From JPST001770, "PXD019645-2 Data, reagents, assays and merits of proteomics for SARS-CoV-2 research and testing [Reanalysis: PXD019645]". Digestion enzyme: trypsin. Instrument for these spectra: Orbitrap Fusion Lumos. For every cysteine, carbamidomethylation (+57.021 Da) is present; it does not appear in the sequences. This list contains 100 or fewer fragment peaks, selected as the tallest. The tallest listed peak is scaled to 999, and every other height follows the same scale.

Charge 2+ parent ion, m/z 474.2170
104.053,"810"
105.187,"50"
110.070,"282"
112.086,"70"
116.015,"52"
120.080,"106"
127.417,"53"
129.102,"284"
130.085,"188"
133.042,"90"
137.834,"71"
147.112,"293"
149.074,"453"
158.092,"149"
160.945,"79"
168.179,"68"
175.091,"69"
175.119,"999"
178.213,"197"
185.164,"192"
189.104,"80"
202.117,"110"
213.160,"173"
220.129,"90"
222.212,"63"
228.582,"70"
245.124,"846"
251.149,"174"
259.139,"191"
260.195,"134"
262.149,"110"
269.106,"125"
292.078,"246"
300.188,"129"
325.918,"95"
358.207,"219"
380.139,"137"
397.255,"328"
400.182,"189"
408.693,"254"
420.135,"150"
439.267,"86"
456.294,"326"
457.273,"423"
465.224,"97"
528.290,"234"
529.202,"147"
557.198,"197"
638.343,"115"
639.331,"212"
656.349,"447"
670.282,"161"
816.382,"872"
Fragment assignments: 147.11 y1 +K; 260.20 y2 +L; 397.26 y3 +H; 528.29 y4 +M; 656.35 y5 +Q; 816.38 y6 +C; 408.69 y6²⁺; 292.08 b2 +MC; 420.14 b3 +Q; 129.10 y1-H2O; 130.09 y1-NH3; 639.33 y5-NH3; 400.18 y6-NH3²⁺; 104.05 imm. M; 110.07 imm. H; 133.04 imm. C(cam)
Possible peptides:
* MCQMHLK (confidence 0.99)
PTMs: only the fixed ones
Elemental formula: C38H66N12O10S3
Calculated monoisotopic mass: 946.4187 Da
Share of listed intensity explained: 43%
Cleavages seen: 6 of 6
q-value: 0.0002
Precursor neutral mass: 946.419 Da